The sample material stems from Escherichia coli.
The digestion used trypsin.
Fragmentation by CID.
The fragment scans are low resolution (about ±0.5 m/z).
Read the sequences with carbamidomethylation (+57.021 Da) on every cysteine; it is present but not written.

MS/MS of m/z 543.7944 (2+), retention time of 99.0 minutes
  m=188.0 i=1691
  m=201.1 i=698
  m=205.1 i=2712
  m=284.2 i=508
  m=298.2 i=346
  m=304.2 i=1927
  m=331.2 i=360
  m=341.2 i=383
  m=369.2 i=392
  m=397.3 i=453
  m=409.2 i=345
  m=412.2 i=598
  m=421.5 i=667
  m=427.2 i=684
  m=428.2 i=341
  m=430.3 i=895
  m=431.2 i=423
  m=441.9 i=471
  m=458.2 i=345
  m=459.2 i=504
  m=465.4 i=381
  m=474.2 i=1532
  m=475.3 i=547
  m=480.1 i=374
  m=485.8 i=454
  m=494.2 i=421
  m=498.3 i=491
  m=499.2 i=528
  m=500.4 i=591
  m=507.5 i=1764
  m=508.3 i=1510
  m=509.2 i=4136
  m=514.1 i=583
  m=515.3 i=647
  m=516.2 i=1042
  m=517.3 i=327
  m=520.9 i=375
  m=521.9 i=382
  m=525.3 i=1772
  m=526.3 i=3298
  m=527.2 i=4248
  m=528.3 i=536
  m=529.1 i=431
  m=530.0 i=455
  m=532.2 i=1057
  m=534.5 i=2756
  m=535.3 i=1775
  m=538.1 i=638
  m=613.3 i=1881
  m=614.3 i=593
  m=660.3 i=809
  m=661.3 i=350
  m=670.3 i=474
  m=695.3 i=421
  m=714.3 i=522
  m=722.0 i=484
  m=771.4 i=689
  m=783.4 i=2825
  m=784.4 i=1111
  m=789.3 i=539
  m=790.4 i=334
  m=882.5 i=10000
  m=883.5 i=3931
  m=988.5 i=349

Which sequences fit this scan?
{"AIIEDAGLVW": "almost certain, 99%"}

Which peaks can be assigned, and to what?
y1-17 (188.0), y1 (205.1), b3 (298.2), y2 (304.2), b4-18 (409.2), b4 (427.2), y4 (474.2), y4 iso1 (475.3), b5-17 (525.3), b6 (613.3), b6 iso1 (614.3), y6 (660.3), y6 iso1 (661.3), b7 (670.3), y7-18 (771.4), b8 (783.4), b8 iso1 (784.4), y7 (789.3), y7 iso1 (790.4), b9 (882.5), b9 iso1 (883.5)

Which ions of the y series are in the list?
y1, y2, y4, y6 and y7.

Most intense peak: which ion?
At m/z 882.5: b9, corresponding to the first 9 residues (AIIEDAGLV), charge 1+.

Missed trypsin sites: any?
There are none.